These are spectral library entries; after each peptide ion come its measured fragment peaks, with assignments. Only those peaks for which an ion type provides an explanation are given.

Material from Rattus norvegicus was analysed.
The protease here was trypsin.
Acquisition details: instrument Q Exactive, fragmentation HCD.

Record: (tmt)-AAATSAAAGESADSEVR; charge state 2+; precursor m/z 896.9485
	peak_mz=112.0863; relInt=4; assignment=imm R-NH3
	peak_mz=175.1190; relInt=41; assignment=y_1
	peak_mz=187.0714; relInt=4; assignment=GE internal
	peak_mz=217.0814; relInt=7; assignment=ES internal
	peak_mz=230.1697; relInt=80; assignment=tag ion
	peak_mz=257.1606; relInt=17; assignment=y_2-NH3
	peak_mz=273.2120; relInt=30; assignment=a_1
	peak_mz=274.1042; relInt=4; assignment=GES internal
	peak_mz=274.1866; relInt=61; assignment=y_2
	peak_mz=301.2064; relInt=59; assignment=b_1
	peak_mz=344.2488; relInt=21; assignment=a_2
	peak_mz=372.2434; relInt=55; assignment=b_2
	peak_mz=403.2305; relInt=4; assignment=y_3
	peak_mz=415.2866; relInt=7; assignment=a_3
	peak_mz=443.2811; relInt=38; assignment=b_3
	peak_mz=490.2608; relInt=100; assignment=y_4
	peak_mz=544.3292; relInt=26; assignment=b_4
	peak_mz=603.3663; relInt=7; assignment=a_5
	peak_mz=613.3524; relInt=5; assignment=b_5-H2O
	peak_mz=631.3616; relInt=27; assignment=b_5
	peak_mz=674.4044; relInt=6; assignment=a_6
	peak_mz=684.3867; relInt=6; assignment=b_6-H2O
	peak_mz=702.3978; relInt=24; assignment=b_6
	peak_mz=763.3583; relInt=22; assignment=y_7
	peak_mz=773.4328; relInt=33; assignment=b_7
	peak_mz=844.4707; relInt=26; assignment=b_8
	peak_mz=887.9406; relInt=5; assignment=p-H2O++
	peak_mz=901.4924; relInt=15; assignment=b_9
	peak_mz=949.4188; relInt=8; assignment=y_9
	peak_mz=1020.4562; relInt=8; assignment=y_10
	peak_mz=1030.5331; relInt=15; assignment=b_10
	peak_mz=1091.4923; relInt=18; assignment=y_11
	peak_mz=1162.5369; relInt=20; assignment=y_12
	peak_mz=1249.5630; relInt=27; assignment=y_13
	peak_mz=1350.6132; relInt=20; assignment=y_14
	peak_mz=1421.6406; relInt=18; assignment=y_15
	peak_mz=1492.6831; relInt=24; assignment=y_16
Reliability: 99%

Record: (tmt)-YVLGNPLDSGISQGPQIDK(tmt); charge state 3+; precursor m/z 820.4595
	peak_mz=101.0707; relInt=4; assignment=imm Q
	peak_mz=172.0715; relInt=3; assignment=GN internal
	peak_mz=226.1181; relInt=10; assignment=PQ internal
	peak_mz=230.1698; relInt=24; assignment=tag ion
	peak_mz=283.1400; relInt=5; assignment=QGP internal
	peak_mz=326.1701; relInt=20; assignment=PLD internal
	peak_mz=357.7193; relInt=3; assignment=y_4-H2O++
	peak_mz=376.2749; relInt=43; assignment=y_1
	peak_mz=393.2328; relInt=14; assignment=b_1
	peak_mz=491.3015; relInt=47; assignment=y_2
	peak_mz=604.3865; relInt=23; assignment=y_3
	peak_mz=605.3859; relInt=28; assignment=b_3
	peak_mz=662.4065; relInt=23; assignment=b_4
	peak_mz=715.4175; relInt=5; assignment=y_4-NH3
	peak_mz=732.4442; relInt=4; assignment=y_4
	peak_mz=748.4539; relInt=15; assignment=a_5
	peak_mz=776.4496; relInt=100; assignment=b_5
	peak_mz=829.4987; relInt=20; assignment=y_5
	peak_mz=886.5163; relInt=36; assignment=y_6
	peak_mz=986.5824; relInt=5; assignment=b_7
	peak_mz=997.5422; relInt=3; assignment=y_7-NH3
	peak_mz=998.5443; relInt=4; assignment=y_7-NH3 iso1
	peak_mz=1084.5768; relInt=3; assignment=b_8-NH3
	peak_mz=1101.6184; relInt=20; assignment=b_8
	peak_mz=1188.6432; relInt=3; assignment=b_9
	peak_mz=1245.6667; relInt=14; assignment=b_10
Reliability: 99%

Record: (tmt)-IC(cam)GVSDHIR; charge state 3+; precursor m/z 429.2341
	peak_mz=110.0712; relInt=53; assignment=imm H
	peak_mz=133.0429; relInt=11; assignment=imm C(cam)
	peak_mz=175.1187; relInt=41; assignment=y_1
	peak_mz=213.1342; relInt=23; assignment=y_3++
	peak_mz=218.0580; relInt=2; assignment=C(cam)G internal
	peak_mz=223.1546; relInt=12; assignment=HI-CO internal
	peak_mz=230.1698; relInt=44; assignment=tag ion
	peak_mz=251.1497; relInt=9; assignment=HI internal
	peak_mz=253.0929; relInt=14; assignment=DH internal
	peak_mz=270.6472; relInt=2; assignment=y_4++
	peak_mz=271.1760; relInt=5; assignment=y_2-NH3
	peak_mz=288.2026; relInt=30; assignment=y_2
	peak_mz=305.1585; relInt=7; assignment=y_5-H2O++
	peak_mz=314.1638; relInt=5; assignment=y_5++
	peak_mz=315.2586; relInt=24; assignment=a_1
	peak_mz=322.1146; relInt=17; assignment=SDH-H2O internal
	peak_mz=340.1244; relInt=30; assignment=SDH internal
	peak_mz=343.2537; relInt=49; assignment=b_1
	peak_mz=408.2352; relInt=14; assignment=y_3-NH3
	peak_mz=425.2609; relInt=70; assignment=y_3
	peak_mz=453.2081; relInt=6; assignment=SDHI internal
	peak_mz=475.2889; relInt=13; assignment=a_2
	peak_mz=503.2840; relInt=65; assignment=b_2
	peak_mz=532.3104; relInt=24; assignment=a_3
	peak_mz=540.2885; relInt=17; assignment=y_4
	peak_mz=560.3053; relInt=100; assignment=b_3
	peak_mz=609.3091; relInt=10; assignment=y_5-H2O
	peak_mz=610.2901; relInt=8; assignment=y_5-NH3
	peak_mz=627.3198; relInt=63; assignment=y_5
	peak_mz=631.3780; relInt=17; assignment=a_4
	peak_mz=659.3753; relInt=9; assignment=b_4
	peak_mz=783.4085; relInt=2; assignment=y_7
	peak_mz=861.4329; relInt=7; assignment=b_6
Reliability: 99%

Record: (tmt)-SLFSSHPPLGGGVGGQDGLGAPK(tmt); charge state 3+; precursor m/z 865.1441
	peak_mz=110.0716; relInt=52; assignment=imm H
	peak_mz=120.0810; relInt=6; assignment=imm F
	peak_mz=230.1703; relInt=39; assignment=tag ion
	peak_mz=317.2021; relInt=6; assignment=b_1
	peak_mz=376.2750; relInt=14; assignment=y_1
	peak_mz=430.2856; relInt=14; assignment=b_2
	peak_mz=444.7436; relInt=6; assignment=b_6++
	peak_mz=473.3286; relInt=100; assignment=y_2
	peak_mz=544.3648; relInt=5; assignment=y_3
	peak_mz=577.3534; relInt=7; assignment=b_3
	peak_mz=601.3852; relInt=21; assignment=y_4
	peak_mz=664.3842; relInt=18; assignment=b_4
	peak_mz=733.4037; relInt=13; assignment=b_13++
	peak_mz=751.4193; relInt=45; assignment=b_5
	peak_mz=771.4915; relInt=18; assignment=y_6
	peak_mz=853.4688; relInt=17; assignment=y_17++
	peak_mz=853.9761; relInt=25; assignment=y_17++ iso1
	peak_mz=860.4817; relInt=26; assignment=a_6
	peak_mz=870.4605; relInt=7; assignment=b_6-H2O
	peak_mz=888.4755; relInt=38; assignment=b_6
Reliability: 99%